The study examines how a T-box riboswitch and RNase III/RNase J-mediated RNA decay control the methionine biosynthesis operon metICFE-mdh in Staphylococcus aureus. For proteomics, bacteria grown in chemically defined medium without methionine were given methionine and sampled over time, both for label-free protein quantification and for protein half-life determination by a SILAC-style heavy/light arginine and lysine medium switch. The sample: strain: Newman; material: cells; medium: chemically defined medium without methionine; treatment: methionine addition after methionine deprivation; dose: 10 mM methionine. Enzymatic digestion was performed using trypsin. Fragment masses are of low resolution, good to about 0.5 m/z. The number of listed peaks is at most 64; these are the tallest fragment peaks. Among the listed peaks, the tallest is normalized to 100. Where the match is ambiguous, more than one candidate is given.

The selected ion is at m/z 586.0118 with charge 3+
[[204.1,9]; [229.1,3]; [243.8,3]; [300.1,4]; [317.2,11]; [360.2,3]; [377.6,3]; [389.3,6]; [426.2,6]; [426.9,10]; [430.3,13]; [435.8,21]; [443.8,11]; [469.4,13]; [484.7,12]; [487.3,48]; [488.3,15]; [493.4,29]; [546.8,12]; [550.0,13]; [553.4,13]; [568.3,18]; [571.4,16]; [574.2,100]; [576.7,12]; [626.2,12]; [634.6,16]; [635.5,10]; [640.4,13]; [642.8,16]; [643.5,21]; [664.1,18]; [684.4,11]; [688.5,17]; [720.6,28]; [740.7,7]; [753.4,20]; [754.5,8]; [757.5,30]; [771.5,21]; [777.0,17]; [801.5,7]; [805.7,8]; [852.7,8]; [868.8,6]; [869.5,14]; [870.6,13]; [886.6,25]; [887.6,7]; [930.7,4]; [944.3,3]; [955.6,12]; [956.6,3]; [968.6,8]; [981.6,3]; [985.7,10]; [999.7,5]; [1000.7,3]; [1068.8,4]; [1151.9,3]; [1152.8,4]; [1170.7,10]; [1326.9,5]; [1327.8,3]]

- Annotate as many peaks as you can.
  [(204.1, "y2 +GK"), (317.2, "y3 +L"), (430.3, "y4 +L"), (487.3, "y5 +G"), (643.5, "y7 +GV"), (757.5, "y8 +N"), (886.6, "y9 +E"), (443.8, "y9++"), (985.7, "y10 +V"), (493.4, "y10++"), (550.0, "y11++ +I"), (642.8, "y13++ +VS"), (571.4, "b6"), (771.5, "b8 +SI"), (435.8, "b9++ +V"), (999.7, "b10 +E"), (1170.7, "b12 +NG"), (1326.9, "b14 +VG"), (664.1, "b14++"), (720.6, "b15++ +L"), (777.0, "b16++ +L"), (805.7, "b17++ +G"), (469.4, "y5-H2O"), (869.5, "y9-NH3"), (968.6, "y10-NH3"), (553.4, "b6-H2O"), (640.4, "b7-H2O"), (753.4, "b8-H2O"), (426.9, "b9-H2O++"), (981.6, "b10-H2O"), (488.3, "y5 iso1"), (754.5, "b8-H2O iso1"), (887.6, "y9 iso1"), (1000.7, "b10 iso1"), (1327.8, "b14 iso1")]

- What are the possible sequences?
  - LGTSIVSIVENGVGLLGK (almost certain, 99%)

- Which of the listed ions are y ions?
  y2, y3, y4, y5, y7, y8, y9, y10, y11 and y13.

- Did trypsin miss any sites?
  No, none.